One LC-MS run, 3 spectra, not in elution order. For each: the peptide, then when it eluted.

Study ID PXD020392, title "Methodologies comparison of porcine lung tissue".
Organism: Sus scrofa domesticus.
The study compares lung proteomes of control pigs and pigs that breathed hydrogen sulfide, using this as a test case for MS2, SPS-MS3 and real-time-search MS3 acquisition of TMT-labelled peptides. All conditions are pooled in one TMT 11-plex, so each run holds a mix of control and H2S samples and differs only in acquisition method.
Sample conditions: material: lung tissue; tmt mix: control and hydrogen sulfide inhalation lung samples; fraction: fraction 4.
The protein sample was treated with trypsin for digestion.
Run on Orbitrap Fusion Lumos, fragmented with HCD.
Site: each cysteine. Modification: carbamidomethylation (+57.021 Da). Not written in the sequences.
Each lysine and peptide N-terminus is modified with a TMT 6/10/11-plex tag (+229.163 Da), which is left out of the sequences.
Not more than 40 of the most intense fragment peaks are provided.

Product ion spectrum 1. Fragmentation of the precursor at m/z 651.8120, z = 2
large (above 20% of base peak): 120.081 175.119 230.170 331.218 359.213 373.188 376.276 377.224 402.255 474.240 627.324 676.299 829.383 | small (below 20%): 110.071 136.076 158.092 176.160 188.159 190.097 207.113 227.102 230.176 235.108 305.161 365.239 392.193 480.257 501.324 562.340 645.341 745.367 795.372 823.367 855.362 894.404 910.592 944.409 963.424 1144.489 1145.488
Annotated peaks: 175.119 -> y(1); 480.257 -> y(4); 627.324 -> y(5); 829.383 -> y(7); 944.409 -> y(8); 359.213 -> b(1); 474.240 -> b(2); 676.299 -> b(4); 823.367 -> b(5); 894.404 -> b(6); 158.092 -> y(1)-NH3; 305.161 -> y(2)-NH3; 392.193 -> y(3)-NH3; 963.424 -> b(7)-H2O; 331.218 -> a(1); 795.372 -> a(5); 207.113 -> int(SF-CO); 235.108 -> int(SF); 120.081 -> imm F; 230.170 -> tag ion
Putative peptide: EN[Deamidated]SDFASFR - 99%
Recorded at 98.3 min

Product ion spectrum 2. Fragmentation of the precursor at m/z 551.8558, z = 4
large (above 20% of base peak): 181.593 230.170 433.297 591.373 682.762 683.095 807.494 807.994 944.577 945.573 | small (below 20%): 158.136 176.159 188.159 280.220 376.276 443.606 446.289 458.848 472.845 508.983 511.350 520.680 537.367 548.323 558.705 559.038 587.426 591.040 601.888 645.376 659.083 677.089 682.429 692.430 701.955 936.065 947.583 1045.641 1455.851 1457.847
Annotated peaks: 376.276 -> y(1); 433.297 -> y(2); 548.323 -> y(3); 645.376 -> y(4); 587.426 -> b(1); 472.845 -> b(2)++; 537.367 -> b(3)++; 601.888 -> b(4)++; 520.680 -> b(5)+++; 591.373 -> b(7)+++; 230.170 -> tag ion
Putative peptide: KKEEKPN[Deamidated]GK - 99%
Recorded at 48.7 min

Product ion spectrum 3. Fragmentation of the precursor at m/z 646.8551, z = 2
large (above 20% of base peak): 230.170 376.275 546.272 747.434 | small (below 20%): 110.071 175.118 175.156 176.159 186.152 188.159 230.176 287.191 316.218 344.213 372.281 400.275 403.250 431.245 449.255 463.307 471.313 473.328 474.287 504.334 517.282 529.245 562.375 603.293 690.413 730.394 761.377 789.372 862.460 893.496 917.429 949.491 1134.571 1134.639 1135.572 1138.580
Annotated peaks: 376.275 -> y(1); 504.334 -> y(2); 690.413 -> y(3); 747.434 -> y(4); 862.460 -> y(5); 949.491 -> y(6); 344.213 -> b(1); 431.245 -> b(2); 546.272 -> b(3); 603.293 -> b(4); 789.372 -> b(5); 917.429 -> b(6); 529.245 -> b(3)-NH3; 316.218 -> a(1); 403.250 -> a(2); 761.377 -> a(5); 230.170 -> tag ion
Putative peptide: NSN[Deamidated]GWQK - 99%
Recorded at 68.9 min